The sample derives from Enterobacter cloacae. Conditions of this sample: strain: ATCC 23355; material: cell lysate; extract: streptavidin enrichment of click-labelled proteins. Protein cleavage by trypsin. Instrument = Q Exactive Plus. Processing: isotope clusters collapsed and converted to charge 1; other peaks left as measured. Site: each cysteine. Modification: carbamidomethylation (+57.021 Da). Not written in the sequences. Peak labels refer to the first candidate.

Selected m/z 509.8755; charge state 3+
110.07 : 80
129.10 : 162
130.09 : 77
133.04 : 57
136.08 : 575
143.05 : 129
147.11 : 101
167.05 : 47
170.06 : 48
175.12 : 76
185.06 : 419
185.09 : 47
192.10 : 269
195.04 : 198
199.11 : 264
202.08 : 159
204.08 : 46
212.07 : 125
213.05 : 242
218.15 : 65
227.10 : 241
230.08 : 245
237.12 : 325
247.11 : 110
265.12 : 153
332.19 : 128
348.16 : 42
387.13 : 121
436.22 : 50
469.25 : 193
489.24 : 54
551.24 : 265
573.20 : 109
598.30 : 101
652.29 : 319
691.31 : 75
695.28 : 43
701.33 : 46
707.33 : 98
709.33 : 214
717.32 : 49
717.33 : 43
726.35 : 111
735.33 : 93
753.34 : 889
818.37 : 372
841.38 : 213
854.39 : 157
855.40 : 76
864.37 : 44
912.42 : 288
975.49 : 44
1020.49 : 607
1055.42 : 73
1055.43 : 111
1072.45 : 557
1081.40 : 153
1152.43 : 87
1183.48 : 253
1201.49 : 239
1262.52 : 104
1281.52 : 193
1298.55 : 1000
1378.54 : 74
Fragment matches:
- 147.11: y1
- 218.15: y2
- 332.19: y3
- 469.25: y4
- 598.30: y5
- 726.35: y6
- 841.38: y7
- 912.42: y8
- 1072.45: y9
- 1201.49: y10
- 1298.55: y11
- 230.08: b2
- 129.10: y1-H2O
- 130.09: y1-NH3
- 709.33: y6-NH3
- 1055.42: y9-NH3
- 1183.48: y10-H2O
- 1281.52: y11-NH3
- 212.07: b2-H2O
- 213.05: b2-NH3
- 202.08: a2
- 387.13: int. PEC
- 573.20: int. PECAD
- 110.07: imm. H
- 133.04: imm. C(cam)
Peptide: DNPECADQEHNAK
Confidence: 0.99
Modifications: only the fixed ones | Molecular formula: C59H90N20O26S | Monoisotopic mass: 1526.6056 Da | Mass error: -0.6 ppm | Bond coverage: 11 of 12 | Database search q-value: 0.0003 | Protein: Phosphoribosylformylglycinamidine synthase (purL, A0A330GIM3) | Residues: 997-1009 | Species: Enterobacter cloacae